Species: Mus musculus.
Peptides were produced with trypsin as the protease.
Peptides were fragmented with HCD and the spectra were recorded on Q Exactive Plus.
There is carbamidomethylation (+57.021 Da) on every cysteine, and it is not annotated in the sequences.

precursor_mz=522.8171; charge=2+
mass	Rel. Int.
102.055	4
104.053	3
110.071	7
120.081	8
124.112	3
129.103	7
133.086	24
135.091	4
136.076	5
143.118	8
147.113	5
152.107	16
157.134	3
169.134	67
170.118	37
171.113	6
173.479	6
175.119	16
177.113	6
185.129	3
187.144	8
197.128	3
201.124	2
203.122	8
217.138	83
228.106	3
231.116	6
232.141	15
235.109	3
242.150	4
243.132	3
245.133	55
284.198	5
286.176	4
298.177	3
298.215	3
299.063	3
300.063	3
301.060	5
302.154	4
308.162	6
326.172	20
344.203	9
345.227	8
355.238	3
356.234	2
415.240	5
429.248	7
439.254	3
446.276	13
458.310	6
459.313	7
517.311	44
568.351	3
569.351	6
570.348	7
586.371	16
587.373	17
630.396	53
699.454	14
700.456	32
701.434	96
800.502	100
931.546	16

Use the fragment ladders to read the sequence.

The 2+ precursor at m/z 522.8171 corresponds to a neutral mass of 1043.620 Da.

Reading the y ions from the C-terminus, with water plus a proton (19.018) as the start:
y1 175.119: +156.101 = R
y2 232.141: +57.022 = G
y(n) 446.276: +214.135 = possibly L/I + T
y(n) 517.311: +71.035 = A
y(n) 630.396: +113.085 = L/I
y(n) 701.434: +71.038 = A
y(n) 800.502: +99.068 = V
y(n) 931.546: +131.044 = M
From the final y ion to the whole peptide (MH+): 113.08 = L/I

Reading from the N-terminal end, the b series starts at a proton (1.007):
b2 245.133: +244.126 = possibly F + P, or L/I + M
b3 344.203: +99.070 = V
b4 415.240: +71.037 = A

Partial sequence: LMVALA<gap 214.135>GR. L = Leu or Ile.

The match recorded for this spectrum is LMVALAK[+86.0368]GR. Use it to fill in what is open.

Gap 214.135 -> K[+86.0368] (214.132)
Peptide mass: 1043.616 Da (calculated).

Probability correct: 90%
Annotation: 800.502 is y7, 701.434 is y6, 217.138 is a2, 245.133 is b2, 630.396 is y5, 517.311 is y4, 931.546 is y8, 175.119 is y1, 232.141 is y2, 446.276 is y3, 344.203 is b3, 203.122 is internal-MV-CO, 143.118 is internal-VA-CO, 429.248 is y3-NH3, 171.113 is internal-VA, 231.116 is internal-MV, 415.240 is b4, 284.198 is internal-VAL, 302.154 is internal-MVA, 286.176 is internal-AK[+86.0368], 157.134 is internal-AL-CO, 185.129 is internal-AL, 104.053 is imm. M, 355.238 is internal-VALA